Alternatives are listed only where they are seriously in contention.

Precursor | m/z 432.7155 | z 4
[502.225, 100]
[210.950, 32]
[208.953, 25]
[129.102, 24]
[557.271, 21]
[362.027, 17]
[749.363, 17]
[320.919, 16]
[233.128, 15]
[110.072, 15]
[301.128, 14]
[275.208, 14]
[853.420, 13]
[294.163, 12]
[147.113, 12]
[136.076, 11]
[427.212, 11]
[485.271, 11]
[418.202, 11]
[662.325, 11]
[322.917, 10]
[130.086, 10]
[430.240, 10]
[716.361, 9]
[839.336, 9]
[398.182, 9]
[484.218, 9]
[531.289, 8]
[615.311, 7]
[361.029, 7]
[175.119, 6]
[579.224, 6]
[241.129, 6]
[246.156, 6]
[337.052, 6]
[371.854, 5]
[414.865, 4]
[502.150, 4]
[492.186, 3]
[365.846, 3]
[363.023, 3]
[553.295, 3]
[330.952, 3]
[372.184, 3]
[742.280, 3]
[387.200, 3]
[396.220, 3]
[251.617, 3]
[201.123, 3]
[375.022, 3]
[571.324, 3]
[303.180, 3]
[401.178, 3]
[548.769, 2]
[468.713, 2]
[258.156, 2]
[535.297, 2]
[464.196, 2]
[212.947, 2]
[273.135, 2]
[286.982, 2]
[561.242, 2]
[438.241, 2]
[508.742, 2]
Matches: {"TREDLPYHYYDKK": "99%"}
Mods: none
Molecular formula: C79H114N20O24
Theoretical neutral mass: 1726.8315 Da
Mass error: +0.8 ppm
Share of listed intensity explained: 58%
Cleavages seen: 10 of 12
Source protein: Alpha-N-acetylneuraminate alpha-2,8-sialyltransferase ST8SIA3 (ST8SIA3, O43173)
Organism: Homo sapiens
Observed mass: 1726.833 Da
Stretches of unproven order: T1-R2, Y10-D11
Peak assignments: 502.23 b4 | 129.10 y1-18 | 557.27 y8^2 | 110.07 H immonium | 301.13 internal-YH | 275.21 y2 | 853.42 y6 | 147.11 y1 | 136.08 Y immonium | 427.21 y6^2 | 418.20 y6-18^2 | 662.33 y10-18^2 | 130.09 y1-17 | 716.36 y5 | 839.34 internal-PYHYYD | 398.18 internal-PYH | 484.22 b4-18 | 615.31 b5 | 579.22 internal-HYYD | 241.13 b2-17 | 371.85 y8^3 | 553.30 y4 | 387.20 b3 | 251.62 b4^2 | 401.18 internal-RED | 258.16 b2 | 464.20 internal-YHY | 273.14 internal-YH-28 | 561.24 internal-PYHY | 508.74 y7^2

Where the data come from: Derived from Homo sapiens. Precursors were fragmented using HCD.